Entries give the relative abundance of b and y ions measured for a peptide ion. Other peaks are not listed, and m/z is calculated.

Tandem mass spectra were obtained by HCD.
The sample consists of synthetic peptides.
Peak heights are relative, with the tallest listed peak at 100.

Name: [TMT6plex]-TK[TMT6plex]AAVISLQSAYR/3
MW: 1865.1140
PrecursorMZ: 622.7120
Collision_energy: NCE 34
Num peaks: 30
175.119 47 y1
331.218 11 b1
338.182 5 y2
344.742 19 b2++
380.260 38 b3++
409.219 5 y3
415.779 100 b4++
465.313 88 b5++
496.251 14 y4
521.855 50 b6++
565.371 71 b7++
621.913 21 b8++
624.310 17 y5
685.942 20 b9++
688.476 2 b2
729.458 9 b10++
737.394 18 y6
759.513 5 b3
764.977 4 b11++
768.459 16 y12++
824.426 56 y7
830.550 12 b4
846.508 10 b12++
929.618 12 b5
937.510 44 y8
1036.579 22 y9
1042.703 6 b6
1107.616 19 y10
1129.734 6 b7
1178.653 17 y11

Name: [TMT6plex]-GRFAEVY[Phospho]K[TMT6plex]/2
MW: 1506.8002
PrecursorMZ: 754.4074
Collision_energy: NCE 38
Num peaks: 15
287.192 16 b1
376.276 96 y1
443.293 100 b2
566.773 11 b7++
590.361 37 b3
611.315 26 y7++
619.305 36 y2
661.398 50 b4
718.374 74 y3
790.441 88 b5
847.416 12 y4
889.509 24 b6
918.453 47 y5
1065.522 51 y6
1132.539 8 b7

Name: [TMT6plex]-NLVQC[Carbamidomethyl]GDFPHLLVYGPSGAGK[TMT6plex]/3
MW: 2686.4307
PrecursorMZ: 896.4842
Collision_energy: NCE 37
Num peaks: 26
344.213 11 b1
373.224 2 y6++
376.276 24 y1
433.297 24 y2
457.297 15 b2
504.334 8 y3
556.366 26 b3
561.356 16 y4
648.388 8 y5
684.424 24 b4
699.345 100 b10++
714.414 1 y12++
745.441 40 y6
755.887 34 b11++
802.462 57 y7
812.429 23 b12++
844.455 8 b5
861.964 6 b13++
901.476 4 b6
965.525 50 y8
1016.503 65 b7
1064.594 21 y9
1163.572 55 b8
1177.678 16 y10
1290.762 5 y11
1397.683 2 b10